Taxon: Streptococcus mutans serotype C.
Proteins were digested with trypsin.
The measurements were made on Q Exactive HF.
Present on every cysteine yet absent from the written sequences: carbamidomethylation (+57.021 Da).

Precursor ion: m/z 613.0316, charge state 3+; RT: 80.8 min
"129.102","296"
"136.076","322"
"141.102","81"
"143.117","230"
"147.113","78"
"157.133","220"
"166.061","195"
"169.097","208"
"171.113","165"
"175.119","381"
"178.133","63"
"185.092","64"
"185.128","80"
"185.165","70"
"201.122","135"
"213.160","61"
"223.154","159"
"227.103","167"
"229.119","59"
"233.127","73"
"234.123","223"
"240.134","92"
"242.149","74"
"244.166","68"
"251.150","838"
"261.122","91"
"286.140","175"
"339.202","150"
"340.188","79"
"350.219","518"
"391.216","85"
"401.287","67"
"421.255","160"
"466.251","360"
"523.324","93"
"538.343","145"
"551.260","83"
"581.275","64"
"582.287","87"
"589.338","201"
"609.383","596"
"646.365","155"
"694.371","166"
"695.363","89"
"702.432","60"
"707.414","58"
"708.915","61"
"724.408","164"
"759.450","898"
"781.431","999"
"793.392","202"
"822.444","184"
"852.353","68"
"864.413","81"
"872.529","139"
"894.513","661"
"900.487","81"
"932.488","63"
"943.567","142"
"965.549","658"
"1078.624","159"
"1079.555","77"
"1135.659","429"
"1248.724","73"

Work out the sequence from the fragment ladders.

Precursor: m/z 613.0316; charge: 3+; neutral mass: 1836.073 Da.

The y ions, taken from the C-terminus, build up from water plus a proton (19.018):
y1 175.119: +156.101 = R
y3 401.287: +226.168 = possibly L/I + L/I
y4 538.343: +137.056 = H
y5 609.383: +71.040 = A
y6 724.408: +115.025 = D
y7 781.431: +57.023 = G
y8 894.513: +113.082 = L/I
y9 965.549: +71.036 = A
y10 1078.624: +113.075 = L/I
y11 1135.659: +57.035 = G
y12 1248.724: +113.065 = L/I
From the final y ion to the full peptide (MH+): 588.36 = a gap that this step does not resolve

b-ion ladder, read starting at the N-terminus, from a single proton (1.007):
b2 251.150: +250.143 = maybe H + L/I; order not shown
b3 350.219: +99.069 = V
b4 421.255: +71.036 = A
b6 589.338: +168.083 = maybe A + P; order not shown
b7 702.432: +113.094 = L/I
b8 759.450: +57.018 = G
b9 872.529: +113.079 = L/I
b10 943.567: +71.038 = A

Result: <gap 250.143>VA<gap 168.083>LGLALGDAH<gap 226.168>R, incomplete where a mass is shown. Leu and Ile weigh the same, so both are written L.

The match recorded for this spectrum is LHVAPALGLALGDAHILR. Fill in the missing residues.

Gap 250.143 -> LH (250.143)
Gap 168.083 -> PA (168.090)
Gap 226.168 -> IL (226.168)
The peptide's calculated mass is 1836.073 Da.

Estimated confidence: 99%
Fragment ions: 141.102 is int. AP-CO, 143.117 is int. VA-CO, 157.133 is int. AL-CO, 169.097 is int. AP, 171.113 is int. VA, 175.119 is y1, 185.128 is int. AL, 223.154 is a2, 240.134 is int. APA, 242.149 is int. ALG, 251.150 is b2, 286.140 is int. LGD, 339.202 is int. VAPA, 350.219 is b3, 391.216 is y7^2+, 401.287 is y3, 421.255 is b4, 523.324 is int. PALGLA, 538.343 is y4, 589.338 is b6, 609.383 is y5, 702.432 is b7, 708.915 is y14^2+, 724.408 is y6, 759.450 is b8, 781.431 is y7, 872.529 is b9, 894.513 is y8, 943.567 is b10, 965.549 is y9, 1078.624 is y10, 1135.659 is y11, 1248.724 is y12